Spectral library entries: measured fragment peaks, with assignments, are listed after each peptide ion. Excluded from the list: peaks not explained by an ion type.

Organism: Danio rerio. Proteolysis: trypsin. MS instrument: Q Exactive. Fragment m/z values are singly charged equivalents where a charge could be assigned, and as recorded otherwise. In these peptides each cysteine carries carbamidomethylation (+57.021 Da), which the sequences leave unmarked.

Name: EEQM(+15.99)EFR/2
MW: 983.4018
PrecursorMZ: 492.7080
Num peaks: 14
101.071 460 Imm-Q
102.055 282 a1+
175.119 649 y1+
231.097 329 a2+
241.082 459 b2-H2O+
322.187 999 y2+
354.660 209 y5-H2O++
369.141 385 b3-H2O+
433.218 191 y3-H2O+
451.229 636 y3+
534.266 352 y4-CH4SO+
598.263 448 y4+
662.325 359 y5-CH4SO+
726.319 218 y5+
Certainty: 99%

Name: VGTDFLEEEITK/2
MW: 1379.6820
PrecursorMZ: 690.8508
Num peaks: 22
102.055 201 Imm-E
120.081 869 Imm-F
129.102 459 a2+
130.086 268 y1-NH3+
147.113 453 y1+
157.097 418 b2+
187.144 999 int(IT-CO)
199.072 136 int(TD-H2O)
215.139 449 int(IT)
217.082 139 int(TD)
248.161 358 y2+
258.144 153 b3+
361.246 130 y3+
372.173 163 int(LEE)
501.220 137 int(LEEE)
619.333 199 y5+
632.311 162 y11-H2O++
730.371 166 y6-H2O+
748.371 596 y6+
1008.517 395 y8+
1123.543 218 y9+
1281.610 307 y11+
Certainty: 99%